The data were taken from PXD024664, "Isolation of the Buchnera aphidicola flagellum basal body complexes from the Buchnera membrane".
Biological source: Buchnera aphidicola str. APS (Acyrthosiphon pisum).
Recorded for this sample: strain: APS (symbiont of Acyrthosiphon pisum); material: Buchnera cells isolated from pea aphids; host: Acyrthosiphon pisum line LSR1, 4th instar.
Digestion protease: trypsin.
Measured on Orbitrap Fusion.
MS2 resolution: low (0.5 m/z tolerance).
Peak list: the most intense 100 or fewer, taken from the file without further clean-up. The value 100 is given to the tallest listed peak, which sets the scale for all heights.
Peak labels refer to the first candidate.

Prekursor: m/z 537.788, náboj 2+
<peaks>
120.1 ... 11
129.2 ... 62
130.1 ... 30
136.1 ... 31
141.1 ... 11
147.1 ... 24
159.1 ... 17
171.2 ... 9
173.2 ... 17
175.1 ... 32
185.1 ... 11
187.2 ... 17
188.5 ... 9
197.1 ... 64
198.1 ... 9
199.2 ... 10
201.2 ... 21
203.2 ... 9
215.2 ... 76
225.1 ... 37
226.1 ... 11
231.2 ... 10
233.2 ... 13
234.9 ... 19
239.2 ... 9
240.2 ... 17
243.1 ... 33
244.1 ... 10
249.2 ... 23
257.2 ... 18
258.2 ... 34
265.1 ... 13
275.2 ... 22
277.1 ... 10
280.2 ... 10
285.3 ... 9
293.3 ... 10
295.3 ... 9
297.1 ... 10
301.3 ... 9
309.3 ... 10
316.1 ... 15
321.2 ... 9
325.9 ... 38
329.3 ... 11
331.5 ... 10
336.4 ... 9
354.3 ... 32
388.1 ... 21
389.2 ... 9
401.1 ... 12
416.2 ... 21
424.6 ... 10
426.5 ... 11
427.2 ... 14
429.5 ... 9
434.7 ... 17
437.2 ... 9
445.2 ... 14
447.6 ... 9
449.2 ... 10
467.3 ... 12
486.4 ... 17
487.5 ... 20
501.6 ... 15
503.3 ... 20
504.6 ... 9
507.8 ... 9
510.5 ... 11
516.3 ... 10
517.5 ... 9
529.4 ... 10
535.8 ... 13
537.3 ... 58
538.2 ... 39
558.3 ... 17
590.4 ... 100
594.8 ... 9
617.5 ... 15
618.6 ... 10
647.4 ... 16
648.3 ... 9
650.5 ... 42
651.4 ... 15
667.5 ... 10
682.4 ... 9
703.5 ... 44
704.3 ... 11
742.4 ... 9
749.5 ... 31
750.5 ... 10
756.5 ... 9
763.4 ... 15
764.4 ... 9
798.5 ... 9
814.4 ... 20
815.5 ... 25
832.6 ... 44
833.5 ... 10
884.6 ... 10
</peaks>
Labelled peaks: y1 = 147.1, y2 = 275.2, y4 = 503.3, y5 = 590.4, y6 = 703.5, y7 = 832.6, b2 = 243.1, y1-H2O = 129.2, y2-H2O = 257.2, y2-NH3 = 258.2, y7-H2O = 814.4, y7-NH3 = 815.5, b2-H2O = 225.1, b3-H2O = 354.3, b4-H2O = 467.3, a2 = 215.2, y6 isotope = 704.3, y7 isotope = 833.5
Ranked matches:
1) ELELSDIQK: high, 99%
Elemental formula: C46H79N11O18
Bonds covered: 6 of 8
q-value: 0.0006
Neutral mass: 1073.561 Da
Order not fixed by the main ion series: E1-L2, D6-I7